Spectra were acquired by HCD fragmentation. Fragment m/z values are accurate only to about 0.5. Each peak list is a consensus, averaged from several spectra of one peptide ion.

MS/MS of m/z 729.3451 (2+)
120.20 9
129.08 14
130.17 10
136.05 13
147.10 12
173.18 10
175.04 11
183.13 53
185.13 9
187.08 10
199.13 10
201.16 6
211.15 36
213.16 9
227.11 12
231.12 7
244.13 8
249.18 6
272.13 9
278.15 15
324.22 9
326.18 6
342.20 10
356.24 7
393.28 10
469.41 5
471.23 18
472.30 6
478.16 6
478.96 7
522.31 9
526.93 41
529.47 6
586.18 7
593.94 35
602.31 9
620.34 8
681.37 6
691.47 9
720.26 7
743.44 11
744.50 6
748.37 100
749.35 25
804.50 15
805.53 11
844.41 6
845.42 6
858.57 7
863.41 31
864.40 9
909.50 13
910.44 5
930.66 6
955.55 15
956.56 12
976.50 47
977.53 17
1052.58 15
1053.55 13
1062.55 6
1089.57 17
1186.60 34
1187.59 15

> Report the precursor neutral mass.
The expression (m/z − 1.00728) × 2 evaluates to 1456.676 Da.

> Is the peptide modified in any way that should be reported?
No reportable modification.

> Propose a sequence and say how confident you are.
DGVPLLDPEEDMK
Confidence: confident

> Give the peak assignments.
- 129.08: y1-H2O
- 147.10: y1
- 173.18: b2
- 244.13: a3
- 272.13: b3
- 278.15: y2
- 393.28: y3
- 522.31: y4
- 593.94: y10++
- 748.37: y6
- 749.35: y6 M+1
- 845.42: y7-H2O
- 863.41: y7
- 864.40: y7 M+1
- 976.50: y8
- 977.53: y8 M+1
- 1089.57: y9
- 1186.60: y10
- 1187.59: y10 M+1

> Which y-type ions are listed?
y1, y2, y3, y4, y6, y7, y8, y9 and y10.

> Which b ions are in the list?
b2 and b3.

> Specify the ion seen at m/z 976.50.
At m/z 976.50: y8, corresponding to the last 8 residues (LDPEEDMK), charge 1+.